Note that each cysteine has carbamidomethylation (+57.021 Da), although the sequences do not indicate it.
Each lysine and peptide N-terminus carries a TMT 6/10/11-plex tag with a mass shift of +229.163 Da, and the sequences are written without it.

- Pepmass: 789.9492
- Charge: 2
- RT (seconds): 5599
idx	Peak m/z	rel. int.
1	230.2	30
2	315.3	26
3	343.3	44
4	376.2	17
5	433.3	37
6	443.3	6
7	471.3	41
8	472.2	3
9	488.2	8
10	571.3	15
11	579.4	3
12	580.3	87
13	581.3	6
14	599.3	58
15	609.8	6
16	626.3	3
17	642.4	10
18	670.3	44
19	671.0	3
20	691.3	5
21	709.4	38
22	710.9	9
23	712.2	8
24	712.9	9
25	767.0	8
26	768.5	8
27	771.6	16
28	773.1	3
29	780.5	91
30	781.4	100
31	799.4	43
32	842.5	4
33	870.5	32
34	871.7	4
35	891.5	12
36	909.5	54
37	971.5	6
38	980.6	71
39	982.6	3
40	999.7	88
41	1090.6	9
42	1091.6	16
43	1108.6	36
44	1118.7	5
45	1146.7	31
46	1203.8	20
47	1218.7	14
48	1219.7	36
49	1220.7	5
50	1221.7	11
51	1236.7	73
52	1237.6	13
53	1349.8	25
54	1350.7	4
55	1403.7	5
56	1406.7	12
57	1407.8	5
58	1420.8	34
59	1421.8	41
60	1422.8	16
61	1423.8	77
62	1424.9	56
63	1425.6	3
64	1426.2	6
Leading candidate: IQQAEAEFGK
Est. probability: 0.99
Chemical formula: C65[13C]8H117N15[15N]2O21 | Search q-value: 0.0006 | Protein match: BAR domain (PAPYR_4423, A0ABQ8UKC2) | Taxon: Paratrimastix pyriformis | Measured neutral mass: 1577.884 Da
Peak labels:
- 376.2: y1 +K
- 433.3: y2 +G
- 580.3: y3 +F
- 709.4: y4 +E
- 780.5: y5 +A
- 909.5: y6 +E
- 980.6: y7 +A
- 1108.6: y8 +Q
- 1236.7: y9 +Q
- 343.3: b1 +I
- 471.3: b2 +Q
- 599.3: b3 +Q
- 670.3: b4 +A
- 799.4: b5 +E
- 870.5: b6 +A
- 999.7: b7 +E
- 1146.7: b8 +F
- 1203.8: b9 +G
- 891.5: y6-H2O
- 1090.6: y8-H2O
- 1091.6: y8-NH3
- 1218.7: y9-H2O
- 982.6: b7-NH3
- 315.3: a1
- 443.3: a2
- 571.3: a3
- 642.4: a4
- 771.6: a5
- 842.5: a6
- 971.5: a7
- 1118.7: a8
- 472.2: b2 isotope
- 1237.6: y9 isotope

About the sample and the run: The specimen is from Paratrimastix pyriformis. enzyme=trypsin. Mass spectrometer Orbitrap Fusion, fragmentation CID. MS2 resolution: low (0.5 m/z tolerance).